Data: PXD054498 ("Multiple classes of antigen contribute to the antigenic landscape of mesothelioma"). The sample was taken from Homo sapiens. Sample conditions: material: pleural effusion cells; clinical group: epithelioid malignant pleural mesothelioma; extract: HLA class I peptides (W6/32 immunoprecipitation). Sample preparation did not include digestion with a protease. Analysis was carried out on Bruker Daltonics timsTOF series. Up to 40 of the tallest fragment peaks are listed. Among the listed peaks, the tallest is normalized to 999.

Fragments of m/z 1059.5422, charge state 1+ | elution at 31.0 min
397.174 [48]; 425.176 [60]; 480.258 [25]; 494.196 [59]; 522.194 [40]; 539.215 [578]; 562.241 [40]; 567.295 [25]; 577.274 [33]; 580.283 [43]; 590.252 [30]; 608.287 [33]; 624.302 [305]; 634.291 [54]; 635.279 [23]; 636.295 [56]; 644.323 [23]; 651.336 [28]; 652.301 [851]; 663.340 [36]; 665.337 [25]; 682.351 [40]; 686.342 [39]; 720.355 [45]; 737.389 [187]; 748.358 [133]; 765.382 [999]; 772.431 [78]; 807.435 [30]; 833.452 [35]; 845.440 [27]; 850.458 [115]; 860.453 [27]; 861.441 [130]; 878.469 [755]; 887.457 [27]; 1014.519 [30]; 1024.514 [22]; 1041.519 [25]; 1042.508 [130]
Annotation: 765.382 is b7, 652.301 is b6, 878.469 is b8, 539.215 is b5, 624.302 is a6, 737.389 is a7, 748.358 is b7-NH3, 1042.508 is precursor-NH3, 861.441 is b8-NH3, 772.431 is y6, 425.176 is b4, 634.291 is b6-H2O, 397.174 is a4, 522.194 is b5-NH3, 860.453 is b8-H2O, 887.457 is y7, 635.279 is b6-NH3
Call: TADHNLLLY, very high
Modifications: none | Chemical formula: C48H74N12O15 | Calculated monoisotopic mass: 1058.5397 Da | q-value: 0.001 | Protein match: Transducin beta-like protein 3 (TBL3, Q12788) | Protein positions: 311-319 | Taxon: Homo sapiens | Precursor neutral mass: 1058.535 Da | Stretches of unproven order: T1-A2